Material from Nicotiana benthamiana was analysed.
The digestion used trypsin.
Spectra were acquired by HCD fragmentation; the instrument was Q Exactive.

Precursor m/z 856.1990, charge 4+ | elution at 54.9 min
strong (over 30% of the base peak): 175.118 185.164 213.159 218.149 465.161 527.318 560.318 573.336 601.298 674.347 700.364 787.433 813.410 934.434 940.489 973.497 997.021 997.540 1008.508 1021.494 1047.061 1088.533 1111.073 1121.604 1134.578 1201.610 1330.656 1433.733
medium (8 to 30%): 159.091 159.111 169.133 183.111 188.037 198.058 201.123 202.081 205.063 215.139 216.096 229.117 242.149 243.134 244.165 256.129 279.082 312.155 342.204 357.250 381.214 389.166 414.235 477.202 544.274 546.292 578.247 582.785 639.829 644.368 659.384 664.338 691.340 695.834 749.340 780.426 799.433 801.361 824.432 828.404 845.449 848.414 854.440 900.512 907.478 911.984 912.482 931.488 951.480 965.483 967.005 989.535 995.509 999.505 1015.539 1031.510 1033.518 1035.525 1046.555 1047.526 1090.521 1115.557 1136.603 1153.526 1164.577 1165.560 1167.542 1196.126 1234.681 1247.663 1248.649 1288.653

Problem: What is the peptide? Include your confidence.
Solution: {"VISNIFNNEGLEVLGWRPVPVDSSVVGYYAK": "99%"}

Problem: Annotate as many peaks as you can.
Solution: y17++ = 940.489 | y6 = 700.364 | b10 = 1088.533 | y5 = 601.298 | a2 = 185.164 | y18++ = 997.021 | b11 = 1201.610 | b2 = 213.159 | b12 = 1330.656 | y9 = 973.497 | y20++ = 1111.073 | y2 = 218.149 | y19++ iso1 = 1047.061 | b5 = 527.318 | imm W = 159.091 | y3 = 381.214 | y2-NH3 = 201.123 | y4 = 544.274 | y22++ = 1196.126 | b9 = 1031.510 | y7 = 799.433 | int VDSS = 389.166 | y16++ iso1 = 912.482 | int PVD = 312.155 | y19++ = 1046.555 | y16++ = 911.984 | b4 = 414.235 | y17-H2O++ = 931.488 | y15+++ = 546.292

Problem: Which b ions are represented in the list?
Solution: b2, b4, b5, b9, b10, b11 and b12.

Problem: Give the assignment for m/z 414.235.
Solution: m/z 414.235 is labelled b4, which refers to the first 4 residues (VISN), charge 1+.